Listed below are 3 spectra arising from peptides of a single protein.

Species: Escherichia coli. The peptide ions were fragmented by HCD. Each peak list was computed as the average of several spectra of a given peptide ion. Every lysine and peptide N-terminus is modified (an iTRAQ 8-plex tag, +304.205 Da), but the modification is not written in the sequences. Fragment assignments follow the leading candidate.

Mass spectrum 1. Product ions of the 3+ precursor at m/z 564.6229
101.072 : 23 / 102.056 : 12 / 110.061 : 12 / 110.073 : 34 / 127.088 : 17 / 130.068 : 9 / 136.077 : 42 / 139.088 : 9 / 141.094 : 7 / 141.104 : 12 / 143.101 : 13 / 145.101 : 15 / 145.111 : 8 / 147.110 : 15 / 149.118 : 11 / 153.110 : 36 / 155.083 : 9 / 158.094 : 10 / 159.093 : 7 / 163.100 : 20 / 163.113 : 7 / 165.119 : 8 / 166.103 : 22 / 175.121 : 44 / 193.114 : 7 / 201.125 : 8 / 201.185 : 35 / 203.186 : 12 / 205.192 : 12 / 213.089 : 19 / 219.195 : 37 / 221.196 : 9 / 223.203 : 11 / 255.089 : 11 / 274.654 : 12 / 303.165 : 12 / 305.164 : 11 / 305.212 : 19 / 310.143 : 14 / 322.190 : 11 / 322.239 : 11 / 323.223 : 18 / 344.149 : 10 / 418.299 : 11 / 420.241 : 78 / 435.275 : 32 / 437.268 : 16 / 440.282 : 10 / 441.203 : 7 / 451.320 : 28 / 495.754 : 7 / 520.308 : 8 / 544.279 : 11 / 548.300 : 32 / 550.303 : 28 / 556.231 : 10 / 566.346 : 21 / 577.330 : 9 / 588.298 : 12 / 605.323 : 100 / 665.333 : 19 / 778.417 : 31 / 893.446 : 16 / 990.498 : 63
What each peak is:
| m/z | ion |
|---|---|
| 175.12 | y1 +R |
| 322.19 | y2 +F |
| 435.28 | y3 +I |
| 550.30 | y4 +D |
| 665.33 | y5 +D |
| 778.42 | y6 +L |
| 893.45 | y7 +D |
| 990.50 | y8 +P |
| 495.75 | y8++ |
| 544.28 | y9++ +P |
| 420.24 | b1 +D |
| 548.30 | b2 +Q |
| 605.32 | b3 +G |
| 158.09 | y1-NH3 |
| 305.16 | y2-NH3 |
| 588.30 | b3-NH3 |
| 520.31 | a2 |
| 577.33 | a3 |
| 127.09 | internal GP-CO |
| 155.08 | internal GP |
| 213.09 | internal PD |
| 310.14 | internal PPD |
| 344.15 | internal DLD |
| 441.20 | internal PDLD |
| 556.23 | internal PDLDD |
| 101.07 | immonium Q |
| 305.21 | tag ion |
Candidate: DQGPPDLDDIFR 0.99

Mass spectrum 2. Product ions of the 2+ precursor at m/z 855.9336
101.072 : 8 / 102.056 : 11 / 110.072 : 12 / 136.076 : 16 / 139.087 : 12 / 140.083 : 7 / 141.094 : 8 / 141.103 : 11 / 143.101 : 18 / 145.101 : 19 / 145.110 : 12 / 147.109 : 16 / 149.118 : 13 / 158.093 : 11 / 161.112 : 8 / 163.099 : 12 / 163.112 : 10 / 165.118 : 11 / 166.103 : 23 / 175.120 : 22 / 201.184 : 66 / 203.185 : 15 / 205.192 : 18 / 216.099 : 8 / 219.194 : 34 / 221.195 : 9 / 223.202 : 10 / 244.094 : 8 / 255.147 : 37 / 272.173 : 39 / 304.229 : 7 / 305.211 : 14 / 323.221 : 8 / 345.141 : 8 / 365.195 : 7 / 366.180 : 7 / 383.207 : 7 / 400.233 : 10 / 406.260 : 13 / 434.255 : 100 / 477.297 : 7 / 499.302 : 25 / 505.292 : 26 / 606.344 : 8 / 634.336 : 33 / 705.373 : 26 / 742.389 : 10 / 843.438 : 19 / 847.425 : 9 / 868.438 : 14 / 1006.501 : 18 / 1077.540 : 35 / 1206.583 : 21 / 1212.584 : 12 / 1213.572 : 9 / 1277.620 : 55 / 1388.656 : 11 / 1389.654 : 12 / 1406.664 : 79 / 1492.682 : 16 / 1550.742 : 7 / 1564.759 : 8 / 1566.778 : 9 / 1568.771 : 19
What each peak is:
| m/z | ion |
|---|---|
| 175.12 | y1 +R |
| 272.17 | y2 +P |
| 400.23 | y3 +Q |
| 499.30 | y4 +V |
| 742.39 | y6 +NE |
| 843.44 | y7 +T |
| 1006.50 | y8 +Y |
| 1077.54 | y9 +A |
| 1206.58 | y10 +E |
| 1277.62 | y11 +A |
| 434.26 | b1 +E |
| 505.29 | b2 +A |
| 634.34 | b3 +E |
| 705.37 | b4 +A |
| 868.44 | b5 +Y |
| 1212.58 | b8 +TNE |
| 158.09 | y1-NH3 |
| 255.15 | y2-NH3 |
| 383.21 | y3-NH3 |
| 406.26 | a1 |
| 477.30 | a2 |
| 606.34 | a3 |
| 847.43 | parent-NH3++ |
| 216.10 | internal TN |
| 244.09 | internal NE |
| 345.14 | internal TNE |
| 101.07 | immonium Q |
| 102.06 | immonium E |
| 136.08 | immonium Y |
| 305.21 | tag ion |
| 1213.57 | b8 M+1 |
Candidate: EAEAYTNEVQPR 0.99

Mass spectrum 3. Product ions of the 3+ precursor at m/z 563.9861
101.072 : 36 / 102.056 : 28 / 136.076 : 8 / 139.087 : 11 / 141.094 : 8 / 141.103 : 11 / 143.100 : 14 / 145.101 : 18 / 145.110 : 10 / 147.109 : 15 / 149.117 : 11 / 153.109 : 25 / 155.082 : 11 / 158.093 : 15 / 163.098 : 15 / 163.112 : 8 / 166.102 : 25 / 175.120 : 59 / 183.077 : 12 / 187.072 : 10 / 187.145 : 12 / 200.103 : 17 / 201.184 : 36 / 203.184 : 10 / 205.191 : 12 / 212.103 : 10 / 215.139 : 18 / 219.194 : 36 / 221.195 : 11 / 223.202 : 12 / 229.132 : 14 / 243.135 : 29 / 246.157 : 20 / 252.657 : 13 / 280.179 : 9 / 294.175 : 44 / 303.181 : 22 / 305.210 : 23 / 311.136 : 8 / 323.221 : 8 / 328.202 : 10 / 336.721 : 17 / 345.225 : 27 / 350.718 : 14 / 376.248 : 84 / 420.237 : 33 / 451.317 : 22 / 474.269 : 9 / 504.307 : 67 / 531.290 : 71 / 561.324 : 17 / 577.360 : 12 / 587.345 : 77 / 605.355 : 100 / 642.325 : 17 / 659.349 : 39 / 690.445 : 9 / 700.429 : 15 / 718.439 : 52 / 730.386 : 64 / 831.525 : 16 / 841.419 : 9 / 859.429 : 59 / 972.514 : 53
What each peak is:
| m/z | ion |
|---|---|
| 175.12 | y1 +R |
| 246.16 | y2 +A |
| 345.23 | y3 +V |
| 474.27 | y4 +E |
| 531.29 | y5 +G |
| 659.35 | y6 +Q |
| 730.39 | y7 +A |
| 859.43 | y8 +E |
| 972.51 | y9 +L |
| 376.25 | b1 +A |
| 504.31 | b2 +Q |
| 605.36 | b3 +T |
| 718.44 | b4 +I |
| 831.53 | b5 +L |
| 158.09 | y1-NH3 |
| 229.13 | y2-NH3 |
| 328.20 | y3-NH3 |
| 642.33 | y6-NH3 |
| 841.42 | y8-H2O |
| 587.35 | b3-H2O |
| 700.43 | b4-H2O |
| 577.36 | a3 |
| 690.45 | a4 |
| 187.07 | internal GE |
| 187.15 | internal TI-CO |
| 200.10 | internal AQ |
| 215.14 | internal TI |
| 243.14 | internal LE |
| 101.07 | immonium Q |
| 102.06 | immonium E |
| 305.21 | tag ion |
Candidate: AQTILEAQGEVAR 0.99

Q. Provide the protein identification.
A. Modulator of FtsH protease HflK (hflK, P0ABC7).

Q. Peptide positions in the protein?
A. DQGPPDLDDIFR (35-46), EAEAYTNEVQPR (267-278), AQTILEAQGEVAR (295-307).

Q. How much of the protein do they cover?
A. The peptides include 37 of the 419 residues of the protein (9%).